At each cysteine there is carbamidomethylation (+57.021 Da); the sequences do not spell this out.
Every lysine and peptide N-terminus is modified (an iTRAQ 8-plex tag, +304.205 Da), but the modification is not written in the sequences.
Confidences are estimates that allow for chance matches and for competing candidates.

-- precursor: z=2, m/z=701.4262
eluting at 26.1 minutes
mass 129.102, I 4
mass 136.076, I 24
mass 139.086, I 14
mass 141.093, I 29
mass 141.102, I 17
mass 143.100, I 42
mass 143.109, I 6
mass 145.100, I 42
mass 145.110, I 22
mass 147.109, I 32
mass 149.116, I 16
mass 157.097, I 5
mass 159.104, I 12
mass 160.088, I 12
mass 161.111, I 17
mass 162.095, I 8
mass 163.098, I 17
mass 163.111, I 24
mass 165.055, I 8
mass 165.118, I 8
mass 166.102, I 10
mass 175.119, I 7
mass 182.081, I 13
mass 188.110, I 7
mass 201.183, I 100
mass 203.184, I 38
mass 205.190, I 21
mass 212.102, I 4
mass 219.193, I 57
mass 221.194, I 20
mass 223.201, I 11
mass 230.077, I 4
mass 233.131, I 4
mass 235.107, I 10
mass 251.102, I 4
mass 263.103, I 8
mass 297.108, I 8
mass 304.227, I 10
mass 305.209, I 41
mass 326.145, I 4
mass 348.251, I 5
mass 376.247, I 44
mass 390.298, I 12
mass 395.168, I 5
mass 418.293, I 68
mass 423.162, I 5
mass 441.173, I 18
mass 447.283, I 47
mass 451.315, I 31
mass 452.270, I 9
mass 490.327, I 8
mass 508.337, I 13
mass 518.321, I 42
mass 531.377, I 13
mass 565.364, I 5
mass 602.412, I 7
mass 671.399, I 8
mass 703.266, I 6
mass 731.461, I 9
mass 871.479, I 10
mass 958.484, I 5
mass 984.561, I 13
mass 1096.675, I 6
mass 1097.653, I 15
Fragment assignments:
* 451.315 = y1 +K
* 508.337 = y2 +G
* 671.399 = y3 +Y
* 871.479 = y5 +AE
* 984.561 = y6 +I
* 418.293 = b1 +L
* 531.377 = b2 +I
* 602.412 = b3 +A
* 731.461 = b4 +E
* 490.327 = y2-H2O
* 390.298 = a1
* 136.076 = Imm-Y
* 305.209 = cleaved tag
Suggested sequence: LIAEYGK
Estimated confidence: 99%
Mods: only the fixed ones
Molecular formula: C51[13C]14H108N14[15N]2O17
Protein: Probable glycosyl transferase (MAE_59160, B0JJ30)
Species: Microcystis aeruginosa
Measured neutral mass: 1400.838 Da

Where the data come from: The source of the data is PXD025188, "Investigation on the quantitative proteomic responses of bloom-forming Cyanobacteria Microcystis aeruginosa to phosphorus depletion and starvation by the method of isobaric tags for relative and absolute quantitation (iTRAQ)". The sample comes from Microcystis aeruginosa. Sample details: strain: FACHB-905; material: cells; medium: BG-11 with varied phosphorus; time: 7 days; mixed conditions: phosphorus 5.4 mg/L (2 replicates), 0.054 mg/L (3 replicates), 0 mg/L (3 replicates); fraction: SCX fraction 7. Proteolysis was carried out with trypsin. Fragment spectra were generated by HCD and measured on Q Exactive HF.